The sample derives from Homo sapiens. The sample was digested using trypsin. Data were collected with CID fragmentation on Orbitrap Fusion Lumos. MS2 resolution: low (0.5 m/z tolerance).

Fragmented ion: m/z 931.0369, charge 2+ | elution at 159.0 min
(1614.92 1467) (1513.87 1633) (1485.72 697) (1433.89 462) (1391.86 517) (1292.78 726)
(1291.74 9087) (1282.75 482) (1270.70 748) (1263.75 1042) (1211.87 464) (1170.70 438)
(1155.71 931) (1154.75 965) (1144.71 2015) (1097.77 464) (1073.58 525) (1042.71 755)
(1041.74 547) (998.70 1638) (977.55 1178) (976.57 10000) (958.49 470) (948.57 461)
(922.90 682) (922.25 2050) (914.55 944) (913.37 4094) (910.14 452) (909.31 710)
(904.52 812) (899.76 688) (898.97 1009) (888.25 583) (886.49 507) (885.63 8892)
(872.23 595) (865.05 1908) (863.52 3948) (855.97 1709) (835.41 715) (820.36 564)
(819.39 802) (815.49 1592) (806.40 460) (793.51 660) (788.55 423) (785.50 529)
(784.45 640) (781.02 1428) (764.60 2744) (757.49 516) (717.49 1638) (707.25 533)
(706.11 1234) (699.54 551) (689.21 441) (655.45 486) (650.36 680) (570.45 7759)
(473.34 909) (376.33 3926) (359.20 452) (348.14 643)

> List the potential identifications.
- (tmt)-EYGANVLPAFPPK(tmt) | almost certain, 99%

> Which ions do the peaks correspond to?
b1 (359.20); y1 (376.33); y2 (473.34); y3 (570.45); b4 (650.36); y4-H2O (699.54); y4 (717.49); b5 (764.60); y5 (788.55); b6 (863.52); y6 (885.63); y6 13C (886.49); precursor-H2O^2 (922.25); a7 (948.57); b7-H2O (958.49); b7 (976.57); b7 13C (977.55); y7 (998.70); b8 (1073.58); y8 (1097.77); b9 (1144.71); y9 (1211.87); a10 (1263.75); y10 (1282.75); b10 (1291.74); b10 13C (1292.78); b12 (1485.72)

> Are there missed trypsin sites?
None were missed.

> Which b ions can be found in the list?
b1, b4, b5, b6, b7, b8, b9, b10 and b12.